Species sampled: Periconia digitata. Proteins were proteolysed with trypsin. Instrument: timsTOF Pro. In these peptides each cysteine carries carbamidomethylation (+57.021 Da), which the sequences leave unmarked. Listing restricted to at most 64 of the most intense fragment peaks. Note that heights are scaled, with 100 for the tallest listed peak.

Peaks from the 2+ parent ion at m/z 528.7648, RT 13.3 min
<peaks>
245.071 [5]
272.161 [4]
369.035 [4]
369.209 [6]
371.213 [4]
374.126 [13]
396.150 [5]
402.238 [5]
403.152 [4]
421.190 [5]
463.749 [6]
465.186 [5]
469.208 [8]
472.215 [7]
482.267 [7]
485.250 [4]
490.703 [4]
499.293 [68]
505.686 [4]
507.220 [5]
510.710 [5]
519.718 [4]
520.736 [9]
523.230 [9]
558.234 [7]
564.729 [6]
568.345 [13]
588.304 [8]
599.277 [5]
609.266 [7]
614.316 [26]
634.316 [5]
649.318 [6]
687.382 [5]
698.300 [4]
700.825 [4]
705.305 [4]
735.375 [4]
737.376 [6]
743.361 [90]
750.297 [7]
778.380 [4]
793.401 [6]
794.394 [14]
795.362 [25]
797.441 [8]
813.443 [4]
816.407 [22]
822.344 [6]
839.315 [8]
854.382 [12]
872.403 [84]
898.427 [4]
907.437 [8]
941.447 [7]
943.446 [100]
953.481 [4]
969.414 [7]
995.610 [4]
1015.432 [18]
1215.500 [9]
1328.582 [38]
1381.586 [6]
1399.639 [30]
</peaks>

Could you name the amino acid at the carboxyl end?
It is arginine (R).

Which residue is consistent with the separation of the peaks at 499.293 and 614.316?
The residue mass of aspartate (D) is 115.027, which matches the gap of 115.023.

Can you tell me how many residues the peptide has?
Its length is 9 residues.

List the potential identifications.
#1 LAEEDPNLR (0.99)

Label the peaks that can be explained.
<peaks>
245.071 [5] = unknown
272.161 [4] = unknown
369.035 [4] = unknown
369.209 [6] = unknown
371.213 [4] = unknown
374.126 [13] = unknown
396.150 [5] = unknown
402.238 [5] = y3
403.152 [4] = unknown
421.190 [5] = unknown
463.749 [6] = unknown
465.186 [5] = unknown
469.208 [8] = unknown
472.215 [7] = y8(2+)
482.267 [7] = y4-NH3
485.250 [4] = unknown
490.703 [4] = unknown
499.293 [68] = y4
505.686 [4] = unknown
507.220 [5] = unknown
510.710 [5] = unknown
519.718 [4] = unknown
520.736 [9] = unknown
523.230 [9] = unknown
558.234 [7] = b5
564.729 [6] = unknown
568.345 [13] = unknown
588.304 [8] = unknown
599.277 [5] = unknown
609.266 [7] = unknown
614.316 [26] = y5
634.316 [5] = unknown
649.318 [6] = unknown
687.382 [5] = unknown
698.300 [4] = unknown
700.825 [4] = unknown
705.305 [4] = unknown
735.375 [4] = unknown
737.376 [6] = unknown
743.361 [90] = y6
750.297 [7] = unknown
778.380 [4] = unknown
793.401 [6] = unknown
794.394 [14] = unknown
795.362 [25] = unknown
797.441 [8] = unknown
813.443 [4] = unknown
816.407 [22] = unknown
822.344 [6] = unknown
839.315 [8] = unknown
854.382 [12] = y7-H2O
872.403 [84] = y7
898.427 [4] = unknown
907.437 [8] = unknown
941.447 [7] = unknown
943.446 [100] = y8
953.481 [4] = unknown
969.414 [7] = unknown
995.610 [4] = unknown
1015.432 [18] = unknown
1215.500 [9] = unknown
1328.582 [38] = unknown
1381.586 [6] = unknown
1399.639 [30] = unknown
</peaks>

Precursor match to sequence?
The calculated m/z comes out at 528.7696, for an error of -9.2 ppm.

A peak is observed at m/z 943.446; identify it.
The ion at m/z 943.446 is y8, corresponding to the last 8 residues (AEEDPNLR), charge 1+.

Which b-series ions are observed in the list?
b5.

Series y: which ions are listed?
y3, y4, y5, y6, y7 and y8.